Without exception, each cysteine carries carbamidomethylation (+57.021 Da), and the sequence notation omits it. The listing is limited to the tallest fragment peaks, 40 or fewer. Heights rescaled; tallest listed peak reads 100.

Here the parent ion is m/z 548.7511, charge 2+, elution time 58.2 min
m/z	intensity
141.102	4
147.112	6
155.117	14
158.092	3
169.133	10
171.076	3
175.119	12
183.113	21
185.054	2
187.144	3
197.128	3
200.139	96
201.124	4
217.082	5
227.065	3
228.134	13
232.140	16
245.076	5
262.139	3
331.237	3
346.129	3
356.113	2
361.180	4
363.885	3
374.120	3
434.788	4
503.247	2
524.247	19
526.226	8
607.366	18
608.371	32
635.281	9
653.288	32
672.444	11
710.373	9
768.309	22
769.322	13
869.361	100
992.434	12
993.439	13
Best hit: NITDEYEGR
Certainty: secure
Chemical formula: C45H69N13O19 | Theoretical neutral mass: 1095.4833 Da | Explained intensity: 62% | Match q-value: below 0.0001 | From protein: Uncharacterized protein (B9G79_08645, A0A1Z3N851) | Measured neutral mass: 1095.488 Da
What each peak is:
175.119 → y1
232.140 → y2
361.180 → y3
524.247 → y4
653.288 → y5
768.309 → y6
869.361 → y7
228.134 → b2
158.092 → y1-NH3
635.281 → y5-H2O
200.139 → a2
217.082 → TD internal
227.065 → DE-H2O internal
245.076 → DE internal

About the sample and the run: Experimental condition: organism: Bdellovibrio bacteriovorus; material: cells; extract: whole cell extract; method: Q Exactive, HCD, 120 min gradient. The peptides come from proteins digested with trypsin. MS2 fragmentation method: HCD.